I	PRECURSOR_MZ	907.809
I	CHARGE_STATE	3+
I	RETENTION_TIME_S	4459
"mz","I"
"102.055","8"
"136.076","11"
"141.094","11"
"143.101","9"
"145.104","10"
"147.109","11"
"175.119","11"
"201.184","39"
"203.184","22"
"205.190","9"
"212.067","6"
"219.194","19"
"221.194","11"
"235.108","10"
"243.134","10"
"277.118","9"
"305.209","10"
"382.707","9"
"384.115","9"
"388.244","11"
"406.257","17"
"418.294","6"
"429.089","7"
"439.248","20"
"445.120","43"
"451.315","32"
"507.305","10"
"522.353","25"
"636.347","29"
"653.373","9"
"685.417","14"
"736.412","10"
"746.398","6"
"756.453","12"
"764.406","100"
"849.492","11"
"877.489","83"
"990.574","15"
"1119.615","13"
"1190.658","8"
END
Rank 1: [+304.2054]-TTEQLIEAVNNGDFEAYAK[+304.2054]
Posterior probability: 0.99
Elemental formula: C106[13C]14H189N29[15N]2O40
Explained intensity: 62%
Backbone bonds with an ion: 12 of 18
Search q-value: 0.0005
Protein match: Calcium/calmodulin-dependent protein kinase type II subunit beta (Camk2b, P08413)
Observed mass: 2720.405 Da
Residues the ladder does not order: V9-E15
Fragment annotation:
102.055 E immonium
136.076 Y immonium
235.108 internal AY
243.134 internal IE
277.118 internal FE
305.209 tag ion
406.257 b1
451.315 y1
507.305 b2
522.353 y2
636.347 b3
685.417 y3
736.412 a4
746.398 b4-H2O
756.453 y4
764.406 b4
849.492 a5
877.489 b5
990.574 b6
1119.615 b7
1190.658 b8

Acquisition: Organism of origin: Rattus rattus. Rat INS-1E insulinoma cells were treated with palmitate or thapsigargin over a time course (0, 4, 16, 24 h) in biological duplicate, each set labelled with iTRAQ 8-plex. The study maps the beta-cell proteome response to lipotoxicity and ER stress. Sample details: material: INS-1E insulinoma cells; strain: INS-1E. The protease here was trypsin. Acquisition details: instrument LTQ Orbitrap Velos, fragmentation HCD.